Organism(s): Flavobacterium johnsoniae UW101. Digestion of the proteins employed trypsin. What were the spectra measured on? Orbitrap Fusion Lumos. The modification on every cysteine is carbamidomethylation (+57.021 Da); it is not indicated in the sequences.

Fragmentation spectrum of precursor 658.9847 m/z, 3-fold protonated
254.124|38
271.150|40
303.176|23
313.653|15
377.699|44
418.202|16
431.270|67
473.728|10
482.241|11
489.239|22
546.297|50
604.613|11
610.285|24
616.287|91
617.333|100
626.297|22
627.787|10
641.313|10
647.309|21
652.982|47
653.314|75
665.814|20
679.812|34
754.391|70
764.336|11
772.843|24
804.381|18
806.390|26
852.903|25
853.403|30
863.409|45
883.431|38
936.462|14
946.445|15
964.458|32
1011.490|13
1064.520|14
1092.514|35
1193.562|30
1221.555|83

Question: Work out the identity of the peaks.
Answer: y4 at 431.270 | y5 +D at 546.297 | y6 +A at 617.333 | y7 +H at 754.391 | y7(2+) at 377.699 | y8 +E at 883.431 | y9 +Q at 1011.490 | y15(2+) at 804.381 | y16(2+) +P at 852.903 | b2 +NR at 271.150 | b7 at 806.390 | b8 +G at 863.409 | b9 +T at 964.458 | b10 +Q at 1092.514 | b11 +E at 1221.555 | b12(2+) +H at 679.812 | b14(2+) +AD at 772.843 | b2-17 at 254.124 | b6-18 at 641.313 | b9-18 at 946.445 | b9-18(2+) at 473.728 | b14-17(2+) at 764.336 | a9 at 936.462 | a10 at 1064.520 | a11 at 1193.562 | parent-18(3+) at 652.982 | parent-17(3+) at 653.314 | y16(2+) M+1 at 853.403

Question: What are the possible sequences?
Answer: NRPFGSFGTQEHADAGRK (near certain, 99%)

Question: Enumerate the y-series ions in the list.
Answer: y4, y5, y6, y7, y8, y9, y15 and y16.